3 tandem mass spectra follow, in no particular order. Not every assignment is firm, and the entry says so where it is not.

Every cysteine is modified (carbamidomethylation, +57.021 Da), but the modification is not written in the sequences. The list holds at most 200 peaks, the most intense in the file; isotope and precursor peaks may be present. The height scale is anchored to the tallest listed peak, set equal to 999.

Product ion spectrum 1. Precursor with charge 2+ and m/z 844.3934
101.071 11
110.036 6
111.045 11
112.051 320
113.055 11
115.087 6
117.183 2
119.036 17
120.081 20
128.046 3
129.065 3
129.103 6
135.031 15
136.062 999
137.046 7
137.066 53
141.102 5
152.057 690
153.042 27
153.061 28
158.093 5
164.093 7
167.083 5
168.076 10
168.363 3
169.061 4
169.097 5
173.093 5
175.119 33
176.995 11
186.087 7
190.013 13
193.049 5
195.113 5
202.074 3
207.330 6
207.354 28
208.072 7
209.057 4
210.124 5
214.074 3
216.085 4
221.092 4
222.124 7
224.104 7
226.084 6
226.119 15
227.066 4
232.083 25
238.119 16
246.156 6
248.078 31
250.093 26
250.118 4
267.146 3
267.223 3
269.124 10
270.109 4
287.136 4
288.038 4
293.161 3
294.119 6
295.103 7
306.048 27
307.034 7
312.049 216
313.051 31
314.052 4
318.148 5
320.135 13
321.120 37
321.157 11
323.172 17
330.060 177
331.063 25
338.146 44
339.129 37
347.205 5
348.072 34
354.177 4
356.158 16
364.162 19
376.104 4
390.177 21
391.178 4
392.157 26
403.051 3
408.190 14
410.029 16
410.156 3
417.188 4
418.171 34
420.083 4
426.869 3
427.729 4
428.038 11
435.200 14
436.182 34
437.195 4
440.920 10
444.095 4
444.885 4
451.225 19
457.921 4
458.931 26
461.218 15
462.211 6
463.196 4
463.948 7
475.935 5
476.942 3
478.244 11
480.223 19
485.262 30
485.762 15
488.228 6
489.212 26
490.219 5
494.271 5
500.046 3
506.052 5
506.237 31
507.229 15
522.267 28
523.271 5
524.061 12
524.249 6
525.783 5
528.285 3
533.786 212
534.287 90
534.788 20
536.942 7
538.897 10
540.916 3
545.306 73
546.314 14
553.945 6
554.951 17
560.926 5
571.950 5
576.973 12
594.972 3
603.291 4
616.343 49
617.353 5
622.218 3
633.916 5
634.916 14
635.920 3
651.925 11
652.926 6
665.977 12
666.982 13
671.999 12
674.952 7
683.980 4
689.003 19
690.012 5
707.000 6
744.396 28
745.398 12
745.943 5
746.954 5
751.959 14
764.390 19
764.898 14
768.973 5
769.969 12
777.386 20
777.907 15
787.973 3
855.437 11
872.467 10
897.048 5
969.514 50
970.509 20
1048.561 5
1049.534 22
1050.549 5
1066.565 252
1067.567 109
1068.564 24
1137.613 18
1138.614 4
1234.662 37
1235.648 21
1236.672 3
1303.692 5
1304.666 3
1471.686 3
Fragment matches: y1 = 175.12; y2 = 246.16; y3 = 347.21; y5 = 545.31; y6 = 616.34; y7 = 744.40; y8 = 872.47; y9 = 969.51; y9^2 = 485.26; y10 = 1066.57; y10^2 = 533.79; y11 = 1137.61; y12 = 1234.66; b2 = 186.09; b3 = 287.14; b6 = 622.22; y5-NH3 = 528.29; y8-NH3 = 855.44; y8-H2O^2 = 427.73; y10-H2O = 1048.56; y10-NH3 = 1049.53; y13-H3PO4 = 1303.69; b2-H2O = 168.08; b2-NH3 = 169.06; b3-H2O = 269.12; b3-NH3 = 270.11; b4-H3PO4 = 356.16; b6-H3PO4 = 524.25; a1 = 101.07; a2 = 158.09; y9^2 iso1 = 485.76; y10^2 iso1 = 534.29; y10^2 iso2 = 534.79; y5 iso1 = 546.31; y7 iso1 = 745.40; y9 iso1 = 970.51; y10 iso1 = 1067.57; y10 iso2 = 1068.56; y11 iso1 = 1138.61
Ranked matches:
1. QGTS(ph)PAPPQQAPTTAR [70%]
2. QGT(ph)SPAPPQQAPTTAR [30%]

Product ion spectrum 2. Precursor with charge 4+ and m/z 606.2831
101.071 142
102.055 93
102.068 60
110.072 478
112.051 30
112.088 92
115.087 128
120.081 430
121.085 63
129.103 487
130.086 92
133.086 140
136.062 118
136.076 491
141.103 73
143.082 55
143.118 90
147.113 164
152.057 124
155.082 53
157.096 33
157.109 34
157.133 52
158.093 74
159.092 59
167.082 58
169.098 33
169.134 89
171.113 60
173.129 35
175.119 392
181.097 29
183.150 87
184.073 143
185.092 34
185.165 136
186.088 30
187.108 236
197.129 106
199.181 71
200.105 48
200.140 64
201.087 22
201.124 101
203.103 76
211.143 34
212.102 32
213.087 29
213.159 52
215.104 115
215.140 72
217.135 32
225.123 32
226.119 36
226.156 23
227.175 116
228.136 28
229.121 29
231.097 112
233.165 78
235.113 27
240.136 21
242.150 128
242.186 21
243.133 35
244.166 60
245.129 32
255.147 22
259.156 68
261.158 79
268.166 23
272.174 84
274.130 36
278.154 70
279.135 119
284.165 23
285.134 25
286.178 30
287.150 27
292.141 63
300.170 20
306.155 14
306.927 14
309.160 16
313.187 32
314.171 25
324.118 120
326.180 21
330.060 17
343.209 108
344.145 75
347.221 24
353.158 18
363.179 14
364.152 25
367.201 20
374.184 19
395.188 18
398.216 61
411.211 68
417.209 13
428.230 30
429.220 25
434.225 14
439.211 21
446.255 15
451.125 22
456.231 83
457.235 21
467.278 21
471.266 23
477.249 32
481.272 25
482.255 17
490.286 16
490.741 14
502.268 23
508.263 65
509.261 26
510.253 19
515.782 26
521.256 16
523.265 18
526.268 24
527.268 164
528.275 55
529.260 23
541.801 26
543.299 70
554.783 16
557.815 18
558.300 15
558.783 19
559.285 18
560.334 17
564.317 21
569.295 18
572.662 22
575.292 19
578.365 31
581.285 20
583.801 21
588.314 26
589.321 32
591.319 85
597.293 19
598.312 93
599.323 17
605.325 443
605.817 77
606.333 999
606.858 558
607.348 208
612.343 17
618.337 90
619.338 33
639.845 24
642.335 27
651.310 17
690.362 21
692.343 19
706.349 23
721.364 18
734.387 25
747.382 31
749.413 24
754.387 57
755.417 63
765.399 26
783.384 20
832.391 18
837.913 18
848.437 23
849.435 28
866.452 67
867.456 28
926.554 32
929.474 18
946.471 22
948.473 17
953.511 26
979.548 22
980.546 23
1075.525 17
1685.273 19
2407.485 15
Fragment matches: y1 = 175.12; y4 = 456.23; y5 = 527.27; y6^3 = 200.11; b2 = 242.19; b5 = 651.31; y1-H2O = 157.11; y1-NH3 = 158.09; b8-H3PO4 = 953.51; b20-H3PO4^2 = 1075.53; int ASGH = 353.16; int LERE = 528.28; immonium E = 102.06; immonium H = 110.07; immonium R-NH3 = 112.09; immonium Y = 136.08; y4 iso1 = 457.24
Ranked matches:
1. KLS(ph)LEREDPLDNGNYAASGHR [80%]
2. KLSLEREDPLDNGNY(ph)AASGHR [10%]

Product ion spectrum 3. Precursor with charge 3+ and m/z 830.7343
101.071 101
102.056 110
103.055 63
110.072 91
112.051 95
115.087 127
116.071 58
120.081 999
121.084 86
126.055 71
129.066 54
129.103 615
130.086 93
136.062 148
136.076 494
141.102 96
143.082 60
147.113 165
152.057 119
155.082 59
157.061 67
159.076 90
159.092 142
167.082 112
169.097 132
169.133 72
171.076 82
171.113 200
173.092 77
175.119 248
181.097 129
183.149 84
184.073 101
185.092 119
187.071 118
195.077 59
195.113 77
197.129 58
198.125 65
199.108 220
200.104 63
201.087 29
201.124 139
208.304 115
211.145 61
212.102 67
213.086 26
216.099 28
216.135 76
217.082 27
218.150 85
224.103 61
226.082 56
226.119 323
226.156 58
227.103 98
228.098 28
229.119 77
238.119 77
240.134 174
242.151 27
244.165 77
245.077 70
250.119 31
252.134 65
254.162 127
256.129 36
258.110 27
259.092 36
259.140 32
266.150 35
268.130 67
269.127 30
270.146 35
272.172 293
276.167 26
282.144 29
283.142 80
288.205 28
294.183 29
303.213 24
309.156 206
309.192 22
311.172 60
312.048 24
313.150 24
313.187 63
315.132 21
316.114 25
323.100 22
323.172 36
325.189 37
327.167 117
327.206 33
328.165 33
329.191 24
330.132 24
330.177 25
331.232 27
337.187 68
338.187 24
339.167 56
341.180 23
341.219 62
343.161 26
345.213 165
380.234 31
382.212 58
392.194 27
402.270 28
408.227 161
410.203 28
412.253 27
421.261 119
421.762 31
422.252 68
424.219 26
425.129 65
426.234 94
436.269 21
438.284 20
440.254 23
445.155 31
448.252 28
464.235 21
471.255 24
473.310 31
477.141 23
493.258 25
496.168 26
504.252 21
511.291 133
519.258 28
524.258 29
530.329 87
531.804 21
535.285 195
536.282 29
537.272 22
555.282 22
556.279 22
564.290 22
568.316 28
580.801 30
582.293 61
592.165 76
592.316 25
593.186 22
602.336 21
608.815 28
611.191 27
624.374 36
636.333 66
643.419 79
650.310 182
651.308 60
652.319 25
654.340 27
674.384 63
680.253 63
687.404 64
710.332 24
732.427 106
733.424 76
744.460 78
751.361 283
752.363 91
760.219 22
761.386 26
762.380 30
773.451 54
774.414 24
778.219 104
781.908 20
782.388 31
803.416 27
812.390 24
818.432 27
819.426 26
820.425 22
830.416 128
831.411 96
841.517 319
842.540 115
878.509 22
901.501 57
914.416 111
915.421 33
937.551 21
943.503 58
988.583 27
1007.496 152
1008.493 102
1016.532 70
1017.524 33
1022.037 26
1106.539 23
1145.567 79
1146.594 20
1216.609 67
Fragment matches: y1 = 147.11; y2 = 218.15; y3 = 331.23; y4 = 402.27; y5 = 473.31; y6 = 530.33; y7 = 643.42; y8 = 744.46; y9 = 841.52; y9^2 = 421.26; y10 = 988.58; b2 = 229.12; b5 = 555.28; b6 = 654.34; y1-H2O = 129.10; y1-NH3 = 130.09; y9-H2O^2 = 412.25; b5-H2O = 537.27; b6-H2O = 636.33; a1 = 102.06; a2 = 201.12; immonium Q = 101.07; immonium F = 120.08; immonium F iso1 = 121.08; y9^2 iso1 = 421.76
Ranked matches:
1. EVPQTVPS(ph)PDDADAFPTLGAAIAK [70%]
2. EVPQT(ph)VPSPDDADAFPTLGAAIAK [20%]

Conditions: The sample was obtained from Neurospora crassa. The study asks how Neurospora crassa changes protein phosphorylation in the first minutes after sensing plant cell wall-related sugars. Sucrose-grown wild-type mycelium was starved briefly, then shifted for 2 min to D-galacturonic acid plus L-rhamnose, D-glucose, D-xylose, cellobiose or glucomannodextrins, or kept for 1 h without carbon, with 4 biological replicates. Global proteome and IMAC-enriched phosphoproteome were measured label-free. Mycelia lysed, reduced, alkylated, trypsin digested, C18 desalted; 200 µg peptides enriched for phosphopeptides by Fe3+-NTA IMAC; label-free LC-MS/MS on Q Exactive (HF) for global and phospho-proteome. Peptides were produced with trypsin as the protease.